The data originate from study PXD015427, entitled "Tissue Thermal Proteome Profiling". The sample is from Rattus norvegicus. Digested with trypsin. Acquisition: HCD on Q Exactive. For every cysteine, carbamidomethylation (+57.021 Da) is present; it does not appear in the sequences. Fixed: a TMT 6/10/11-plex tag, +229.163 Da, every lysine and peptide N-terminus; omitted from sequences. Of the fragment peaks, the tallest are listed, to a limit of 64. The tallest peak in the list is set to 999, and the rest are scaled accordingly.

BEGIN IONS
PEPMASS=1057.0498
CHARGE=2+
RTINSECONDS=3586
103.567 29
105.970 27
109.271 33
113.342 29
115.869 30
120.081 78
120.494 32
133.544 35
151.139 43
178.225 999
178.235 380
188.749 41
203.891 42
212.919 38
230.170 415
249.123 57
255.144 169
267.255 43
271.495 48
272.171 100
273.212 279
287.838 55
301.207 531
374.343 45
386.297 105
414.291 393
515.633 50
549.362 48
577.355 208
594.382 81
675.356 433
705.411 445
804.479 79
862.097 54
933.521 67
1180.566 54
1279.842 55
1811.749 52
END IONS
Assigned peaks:
mz,ion
272.171,y2 +PR
675.356,y5 +FQQ
1180.566,y10
301.207,b1 +A
414.291,b2 +L
577.355,b3 +Y
705.411,b4 +Q
804.479,b5 +V
933.521,b6 +E
255.144,y2-NH3
273.212,a1
386.297,a2
549.362,a3
249.123,internal-FT
120.081,immonium F
230.170,tag ion
Assignment: ALYQVEAFTADFQQPR
Confidence: very high
Lower-ranked matches: none
Precursor error: +0.4 ppm; Bonds covered: 8 of 15; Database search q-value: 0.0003; Source protein: Serpin family A member 3M (Serpina3m, F1LR92); Protein's organism: Rattus norvegicus; Residues the ladder does not order: A7-D11, F12-Q14, P15-R16